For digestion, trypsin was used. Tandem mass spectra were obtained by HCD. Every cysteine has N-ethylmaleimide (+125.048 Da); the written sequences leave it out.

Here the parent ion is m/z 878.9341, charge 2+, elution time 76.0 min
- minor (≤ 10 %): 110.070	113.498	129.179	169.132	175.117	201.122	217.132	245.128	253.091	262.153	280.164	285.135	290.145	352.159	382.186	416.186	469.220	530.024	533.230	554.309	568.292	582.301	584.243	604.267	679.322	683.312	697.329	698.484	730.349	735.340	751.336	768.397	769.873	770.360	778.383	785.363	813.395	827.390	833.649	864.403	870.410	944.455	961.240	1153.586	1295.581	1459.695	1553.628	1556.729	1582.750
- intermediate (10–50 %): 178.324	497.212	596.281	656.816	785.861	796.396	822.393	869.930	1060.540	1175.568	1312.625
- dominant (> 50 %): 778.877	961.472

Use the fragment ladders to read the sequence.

The precursor at m/z 878.9341, charge 2+, has a neutral mass of 1755.854 Da.

Beginning at water plus a proton (19.018), read the y ions from the C-terminus:
y1 175.117: +156.099 = R
y2 290.145: +115.028 = D
y4 533.230: +243.085 = a gap (could be D + Q, or E + N, or G + W, in either order)
y5 604.267: +71.037 = A
y6 751.336: +147.069 = F
y8 961.472: +210.136 = a gap (could be L/I + P, in either order)
y9 1060.540: +99.068 = V
y10 1175.568: +115.028 = D
y11 1312.625: +137.057 = H
y12 1459.695: +147.070 = F
From the last y ion to the whole peptide (MH+): 297.17 = residues not identified by this step

Series: b; read from: N-terminus; start: a proton (1.007):
b2 201.122: +200.115 = a gap (could be L/I + S, or T + V, in either order)
b? 582.301: +381.179 = residues not identified by this step
b? 697.329: +115.028 = D
b? 796.396: +99.067 = V
b? 1582.750: +786.354 = residues not identified by this step
Last b ion to MH+ minus water: 156.10 = R

The complement of y 1459.695 lies 97.05 from b 201.122: P

These steps get as far as {200.115}PFHDV{210.136}FA{243.085}DR, leaving the gaps open.

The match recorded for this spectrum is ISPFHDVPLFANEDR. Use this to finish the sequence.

200.115: IS, 200.116 by calculation
210.136: PL, 210.137 by calculation
243.085: NE, 243.086 by calculation
Its calculated mass is 1755.858 Da, and the precursor gives 1755.854.

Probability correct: 99%
Peak assignments: immonium H (110.070); y1 (175.117); b2 (201.122); int(PF-CO) (217.132); int(PF) (245.128); int(HD) (253.091); b3-H2O (280.164); int(FH) (285.135); y2 (290.145); int(HDV) (352.159); int(PFH) (382.186); int(SPFH) (469.220); int(PFHD) (497.212); y4 (533.230); a5 (554.309); b5 (582.301); int(PFHDV) (596.281); y5 (604.267); y11++ (656.816); b6-H2O (679.322); b6 (697.329); y12++ (730.349); y6 (751.336); a7 (768.397); y13-H2O++ (769.873); y13-NH3++ (770.360); b7-H2O (778.383); y13++ (778.877); b7 (796.396); y14++ (822.393); prec-H2O++ (869.930); y8 (961.472); y9 (1060.540); y10 (1175.568); y11 (1312.625); y12 (1459.695); b14 (1582.750)